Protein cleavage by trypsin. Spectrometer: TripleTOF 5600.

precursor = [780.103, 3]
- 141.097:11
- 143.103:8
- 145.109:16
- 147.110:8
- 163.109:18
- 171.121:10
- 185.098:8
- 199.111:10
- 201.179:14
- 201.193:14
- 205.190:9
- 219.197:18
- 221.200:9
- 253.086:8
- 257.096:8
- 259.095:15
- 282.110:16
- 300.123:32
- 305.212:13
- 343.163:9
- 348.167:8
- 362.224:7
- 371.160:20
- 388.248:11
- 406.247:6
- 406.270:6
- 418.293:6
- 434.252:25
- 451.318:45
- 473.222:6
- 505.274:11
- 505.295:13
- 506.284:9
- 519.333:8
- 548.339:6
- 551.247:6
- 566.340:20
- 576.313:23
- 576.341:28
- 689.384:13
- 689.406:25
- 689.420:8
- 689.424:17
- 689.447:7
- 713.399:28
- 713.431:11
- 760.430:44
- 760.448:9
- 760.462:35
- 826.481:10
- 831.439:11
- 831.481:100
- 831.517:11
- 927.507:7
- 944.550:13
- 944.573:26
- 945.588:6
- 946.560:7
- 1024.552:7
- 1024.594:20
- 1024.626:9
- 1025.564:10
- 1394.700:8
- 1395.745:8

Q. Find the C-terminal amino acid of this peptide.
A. Lysine, symbol K.

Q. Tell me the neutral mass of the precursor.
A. By the relation M = (m/z − 1.00728) × 3, M is 2337.287 Da.

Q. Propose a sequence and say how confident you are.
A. [+304.2054]-EAALAAIPSDAPTIFDK[+304.2054], probability 0.99

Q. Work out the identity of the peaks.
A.
  305.21 intact tag
  434.25 b1
  451.32 y1
  505.30 b2
  548.34 a3
  566.34 y2
  689.42 b4
  760.45 b5
  831.48 b6
  944.57 b7
  1024.59 y6

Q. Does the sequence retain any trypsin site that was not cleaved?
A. It has none.

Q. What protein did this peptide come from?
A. HIT domain-containing protein (Ahy_B06g083784, A0A444YQD7), residues 6 to 22; it is shared, with other genes numbering 1.